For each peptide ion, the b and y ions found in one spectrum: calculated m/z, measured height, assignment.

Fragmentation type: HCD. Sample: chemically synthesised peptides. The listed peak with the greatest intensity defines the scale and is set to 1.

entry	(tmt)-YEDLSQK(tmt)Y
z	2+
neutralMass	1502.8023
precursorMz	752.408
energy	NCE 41
m/z	intensidad	asignación
393.234	0.20	b1
522.276	0.19	b2
539.339	0.24	y2
637.303	1.00	b3
661.871	0.03	b7(2+)
667.398	0.10	y3
750.387	0.19	b4
754.430	0.17	y4
837.419	0.18	b5
867.514	0.18	y5
965.478	0.12	b6
1111.583	0.07	y7
END

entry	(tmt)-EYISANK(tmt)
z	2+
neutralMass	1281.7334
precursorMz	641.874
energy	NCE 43
m/z	intensidad	asignación
359.213	1.00	b1
376.276	0.56	y1
490.319	0.30	y2
522.276	0.88	b2
561.356	0.19	y3
635.360	0.38	b3
648.388	0.50	y4
722.392	0.31	b4
761.472	0.17	y5
793.429	0.10	b5
907.472	0.13	b6
924.535	0.15	y6
END

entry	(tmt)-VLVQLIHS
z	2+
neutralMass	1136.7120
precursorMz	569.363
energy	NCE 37
m/z	intensidad	asignación
243.109	0.71	y2
329.239	0.14	b1
356.193	0.06	y3
442.323	0.27	b2
469.277	0.01	y4
516.842	0.04	b7(2+)
541.391	0.40	b3
669.450	1.00	b4
782.534	0.92	b5
895.618	0.32	b6
END

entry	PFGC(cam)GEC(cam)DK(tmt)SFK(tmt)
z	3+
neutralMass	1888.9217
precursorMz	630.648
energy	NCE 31
m/z	intensidad	asignación
245.128	0.11	b2
302.150	0.07	b3
376.276	0.14	y1
462.181	0.03	b4
484.321	0.20	y4(2+)
523.344	0.05	y2
541.834	0.07	y5(2+)
610.376	0.09	y3
621.849	0.25	y6(2+)
648.245	0.02	b6
686.371	0.08	y7(2+)
714.881	0.36	y8(2+)
794.897	0.16	y9(2+)
823.408	1.00	y10(2+)
896.942	0.42	y11(2+)
923.302	0.02	b8
END

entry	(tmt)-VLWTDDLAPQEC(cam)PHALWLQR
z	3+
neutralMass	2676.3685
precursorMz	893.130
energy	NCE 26
m/z	intensidad	asignación
510.791	0.18	y8(2+)
602.341	0.09	y4
715.425	0.09	y5
767.883	1.00	y12(2+)
786.462	0.09	y6
803.401	0.09	y13(2+)
959.504	0.27	b6
1020.574	0.18	y8
1072.588	0.18	b7
1143.625	0.64	b8
END

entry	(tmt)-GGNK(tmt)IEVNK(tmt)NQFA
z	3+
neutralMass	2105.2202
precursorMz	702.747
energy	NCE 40
m/z	intensidad	asignación
237.123	0.08	y2
287.192	0.11	b1
344.213	0.07	b2
408.261	0.44	b4(2+)
458.256	0.16	b3
464.803	0.27	b5(2+)
529.324	1.00	b6(2+)
578.858	0.23	b7(2+)
635.880	0.29	b8(2+)
815.514	0.09	b4
836.483	0.14	y5
871.530	0.07	b10(2+)
910.525	0.04	y12(2+)
928.598	0.10	b5
950.526	0.16	y6
1049.594	0.11	y7
1057.641	0.17	b6
1156.709	0.07	b7
1178.637	0.10	y8
1270.752	0.06	b8
1291.721	0.05	y9
END

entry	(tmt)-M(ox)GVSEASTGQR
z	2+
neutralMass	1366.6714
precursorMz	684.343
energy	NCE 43
m/z	intensidad	asignación
175.119	1.00	y1
303.178	0.07	y2
360.199	0.33	y3
377.206	0.12	b1
434.227	0.07	b2
461.247	0.21	y4
533.295	0.10	b3
548.279	0.14	y5
619.316	0.62	y6
620.328	0.15	b4
748.358	0.18	y7
749.370	0.17	b5
820.407	0.06	b6
835.390	0.30	y8
907.439	0.03	b7
934.459	0.09	y9
991.480	0.64	y10
END

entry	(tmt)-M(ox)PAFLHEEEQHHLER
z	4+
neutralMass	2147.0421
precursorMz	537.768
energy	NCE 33
m/z	intensidad	asignación
175.119	0.25	y1
277.656	0.81	y4(2+)
304.162	0.12	y2
346.185	0.19	y5(2+)
377.206	0.38	b1
410.215	0.07	y6(2+)
417.246	0.61	y3
448.541	0.83	y10(3+)
471.757	0.10	b6(2+)
474.736	0.08	y7(2+)
486.236	0.18	y11(3+)
536.278	0.16	b7(2+)
539.257	0.23	y8(2+)
545.295	0.26	b3
554.305	0.66	y4
591.289	0.11	y14(3+)
600.800	0.15	b8(2+)
603.779	0.51	y9(2+)
665.321	0.27	b9(2+)
672.308	1.00	y10(2+)
691.363	0.14	y5
692.364	0.49	b4
728.850	0.22	y11(2+)
729.350	0.41	b10(2+)
797.880	0.08	b11(2+)
802.384	0.12	y12(2+)
805.448	0.29	b5
819.422	0.05	y6
1077.507	0.06	y8
1206.550	0.06	y9
END

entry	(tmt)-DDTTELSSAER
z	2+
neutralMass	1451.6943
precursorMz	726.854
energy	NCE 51
m/z	intensidad	asignación
175.119	1.00	y1
304.162	0.08	y2
345.197	0.43	b1
375.199	0.07	y3
460.224	0.88	b2
462.231	0.07	y4
549.263	0.08	y5
561.272	0.36	b3
662.319	0.42	b4
791.362	0.59	b5
892.437	0.02	y8
904.446	0.05	b6
991.478	0.02	b7
993.485	0.04	y9
1108.512	0.02	y10
END

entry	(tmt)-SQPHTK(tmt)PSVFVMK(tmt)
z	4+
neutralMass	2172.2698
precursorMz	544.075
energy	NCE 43
m/z	intensidad	asignación
317.202	0.20	b1
340.190	0.24	b4(2+)
376.276	0.73	y1
377.230	0.02	y4(2+)
379.898	0.31	b6(3+)
390.714	0.24	b5(2+)
412.248	0.05	b7(3+)
441.259	0.12	b8(3+)
445.261	0.98	b2
465.293	0.13	y8(3+)
474.282	0.04	b9(3+)
507.316	1.00	y2
523.305	0.03	b10(3+)
542.314	0.06	b3
569.343	0.27	b6(2+)
606.385	0.33	y3
617.869	0.02	b7(2+)
661.385	0.12	b8(2+)
679.372	0.08	b4
697.436	0.11	y8(2+)
710.919	0.06	b9(2+)
747.960	0.03	y9(2+)
753.453	0.21	y4
780.420	0.05	b5
852.521	0.03	y5
1036.606	0.08	y7
END

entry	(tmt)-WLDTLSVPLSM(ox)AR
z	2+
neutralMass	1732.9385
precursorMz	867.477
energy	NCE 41
m/z	intensidad	asignación
175.119	0.68	y1
246.156	0.25	y2
416.250	0.80	b1
529.334	0.25	b2
644.361	1.00	b3
745.408	0.48	b4
858.492	0.35	b5
945.524	0.58	b6
1044.593	0.14	b7
1141.646	0.19	b8
1254.729	0.26	b9
END